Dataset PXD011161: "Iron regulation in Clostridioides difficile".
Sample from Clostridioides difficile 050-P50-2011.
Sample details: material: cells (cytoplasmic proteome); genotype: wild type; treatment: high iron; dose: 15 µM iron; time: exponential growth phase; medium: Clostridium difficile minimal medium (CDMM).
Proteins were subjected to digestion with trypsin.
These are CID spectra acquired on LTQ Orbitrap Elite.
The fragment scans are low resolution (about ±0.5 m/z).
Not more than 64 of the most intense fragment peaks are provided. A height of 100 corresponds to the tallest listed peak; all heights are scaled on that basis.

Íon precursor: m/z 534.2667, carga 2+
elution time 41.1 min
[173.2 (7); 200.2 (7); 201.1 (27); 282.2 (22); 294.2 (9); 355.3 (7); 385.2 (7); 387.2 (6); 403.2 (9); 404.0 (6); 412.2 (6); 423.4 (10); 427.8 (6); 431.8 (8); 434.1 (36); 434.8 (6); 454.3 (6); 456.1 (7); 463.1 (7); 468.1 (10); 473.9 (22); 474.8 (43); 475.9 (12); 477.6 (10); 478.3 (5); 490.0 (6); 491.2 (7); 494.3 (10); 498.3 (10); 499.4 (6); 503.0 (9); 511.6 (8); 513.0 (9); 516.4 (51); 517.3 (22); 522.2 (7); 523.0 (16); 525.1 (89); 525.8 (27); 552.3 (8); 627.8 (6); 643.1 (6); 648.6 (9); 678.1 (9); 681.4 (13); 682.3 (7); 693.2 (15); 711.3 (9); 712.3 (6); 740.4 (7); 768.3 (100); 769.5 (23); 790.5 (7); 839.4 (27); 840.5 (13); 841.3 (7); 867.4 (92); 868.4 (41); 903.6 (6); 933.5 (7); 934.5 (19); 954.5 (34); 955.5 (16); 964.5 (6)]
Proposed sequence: ISVSEEEFK - confident
Modifications: none
Formula: C47H74N10O18
Calculated monoisotopic mass: 1066.5183 Da
Intensity explained: 59%
Observed mass: 1066.519 Da
Order taken from the database: F8-K9
Labelled peaks: 294.2 y2 | 423.4 y3 | 552.3 y4 | 681.4 y5 | 768.3 y6 | 867.4 y7 | 434.1 y7^2 | 954.5 y8 | 201.1 b2 | 387.2 b4 | 516.4 b5 | 282.2 b3-H2O | 498.3 b5-H2O | 903.6 b8-H2O | 173.2 a2 | 525.1 precursor-H2O^2 | 517.3 b5 iso1 | 682.3 y5 iso1 | 769.5 y6 iso1 | 868.4 y7 iso1 | 955.5 y8 iso1